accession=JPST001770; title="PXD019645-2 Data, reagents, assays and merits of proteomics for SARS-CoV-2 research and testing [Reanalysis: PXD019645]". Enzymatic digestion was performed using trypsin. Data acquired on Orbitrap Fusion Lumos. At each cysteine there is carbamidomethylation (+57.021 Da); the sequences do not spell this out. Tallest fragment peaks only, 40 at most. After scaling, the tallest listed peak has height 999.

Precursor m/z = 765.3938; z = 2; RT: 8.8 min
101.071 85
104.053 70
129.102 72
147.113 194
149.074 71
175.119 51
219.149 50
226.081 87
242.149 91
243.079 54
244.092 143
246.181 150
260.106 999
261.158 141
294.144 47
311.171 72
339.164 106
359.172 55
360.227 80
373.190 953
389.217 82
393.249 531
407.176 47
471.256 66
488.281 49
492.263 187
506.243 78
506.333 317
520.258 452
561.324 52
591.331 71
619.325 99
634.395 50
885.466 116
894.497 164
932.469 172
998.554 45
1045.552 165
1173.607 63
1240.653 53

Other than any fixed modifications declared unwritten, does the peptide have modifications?
No modification to report.

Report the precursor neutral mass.
Neutral mass = 2 × (m/z − 1.00728) = 1528.773 Da.

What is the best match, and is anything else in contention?
ENLQLNQETEAIK 99%

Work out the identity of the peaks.
147.113 = y1 +K, 561.324 = y5, 932.469 = y8 +NQE, 1045.552 = y9 +L, 1173.607 = y10 +Q, 244.092 = b2 +EN, 129.102 = y1-H2O, 226.081 = b2-H2O, 339.164 = b3-H2O, 101.071 = immonium Q

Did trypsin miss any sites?
Zero missed sites.